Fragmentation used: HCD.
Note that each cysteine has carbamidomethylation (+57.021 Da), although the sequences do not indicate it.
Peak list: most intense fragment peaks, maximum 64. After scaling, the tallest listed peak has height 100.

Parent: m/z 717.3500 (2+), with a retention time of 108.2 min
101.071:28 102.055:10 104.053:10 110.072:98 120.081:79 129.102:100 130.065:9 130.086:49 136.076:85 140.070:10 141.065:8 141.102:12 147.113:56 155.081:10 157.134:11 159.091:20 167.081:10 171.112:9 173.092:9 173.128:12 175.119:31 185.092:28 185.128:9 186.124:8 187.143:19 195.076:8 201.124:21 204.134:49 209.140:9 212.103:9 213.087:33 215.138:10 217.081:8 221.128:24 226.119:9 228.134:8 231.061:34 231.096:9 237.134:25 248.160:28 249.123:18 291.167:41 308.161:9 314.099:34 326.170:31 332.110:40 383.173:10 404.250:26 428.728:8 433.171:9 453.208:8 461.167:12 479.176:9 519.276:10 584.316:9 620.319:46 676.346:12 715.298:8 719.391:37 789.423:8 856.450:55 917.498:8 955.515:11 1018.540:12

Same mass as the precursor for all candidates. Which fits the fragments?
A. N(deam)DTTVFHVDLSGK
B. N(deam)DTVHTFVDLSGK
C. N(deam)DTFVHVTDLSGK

Chosen: C (N(deam)DTFVHVTDLSGK). Matches among the b and y ions: 7 for A, 7 for B and 14 for C.

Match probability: 0.99
Interpreted peaks: 147.113 y1, 204.134 y2, 291.167 y3, 404.250 y4, 519.276 y5, 620.319 y6, 719.391 y7, 856.450 y8, 428.728 y8++, 955.515 y9, 231.061 b2, 332.110 b3, 479.176 b4, 715.298 b6, 129.102 y1-H2O, 130.086 y1-NH3, 186.124 y2-H2O, 314.099 b3-H2O, 461.167 b4-H2O, 173.128 internal VT-CO, 201.124 internal VT, 209.140 internal VH-CO, 217.081 internal DT, 221.128 internal TF-CO, 237.134 internal VH, 249.123 internal TF, 453.208 internal HVTD, 110.072 imm. H, 120.081 imm. F